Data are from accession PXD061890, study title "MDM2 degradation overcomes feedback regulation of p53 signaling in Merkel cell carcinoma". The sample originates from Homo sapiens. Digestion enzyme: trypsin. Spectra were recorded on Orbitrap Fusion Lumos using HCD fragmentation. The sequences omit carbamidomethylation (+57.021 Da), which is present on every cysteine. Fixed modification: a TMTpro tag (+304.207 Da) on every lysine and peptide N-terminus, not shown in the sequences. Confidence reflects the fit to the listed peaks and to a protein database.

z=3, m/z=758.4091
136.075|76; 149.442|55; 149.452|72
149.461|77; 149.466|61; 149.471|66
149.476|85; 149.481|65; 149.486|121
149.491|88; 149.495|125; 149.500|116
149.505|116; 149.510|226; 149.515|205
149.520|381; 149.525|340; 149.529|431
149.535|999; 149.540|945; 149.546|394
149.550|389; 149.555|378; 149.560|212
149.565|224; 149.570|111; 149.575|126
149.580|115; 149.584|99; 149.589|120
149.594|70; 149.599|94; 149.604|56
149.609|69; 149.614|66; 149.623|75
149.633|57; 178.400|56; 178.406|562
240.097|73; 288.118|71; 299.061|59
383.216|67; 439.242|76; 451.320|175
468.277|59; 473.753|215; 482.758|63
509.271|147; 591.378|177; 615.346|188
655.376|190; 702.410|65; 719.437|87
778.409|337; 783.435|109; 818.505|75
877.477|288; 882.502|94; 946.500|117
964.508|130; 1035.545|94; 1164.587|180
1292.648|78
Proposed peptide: YFYVSAEQVVQGM(+15.99)K (confident)
PTMs: oxidation on M13; Share of listed intensity explained: 22%; Bond coverage: 12 of 13; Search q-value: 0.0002; Source protein: Thioredoxin domain-containing protein 12 (TXNDC12, O95881); Protein positions: 139-152; Species: Homo sapiens; Residues the ladder does not order: G12-M13
Matched peaks: 451.320: y1; 655.376: y3; 783.435: y4; 882.502: y5; 468.277: b1; 615.346: b2; 778.409: b3; 877.477: b4; 964.508: b5; 1035.545: b6; 1164.587: b7; 1292.648: b8; 591.378: y3-CH4SO; 719.437: y4-CH4SO; 818.505: y5-CH4SO; 946.500: b5-H2O; 136.075: imm(Y)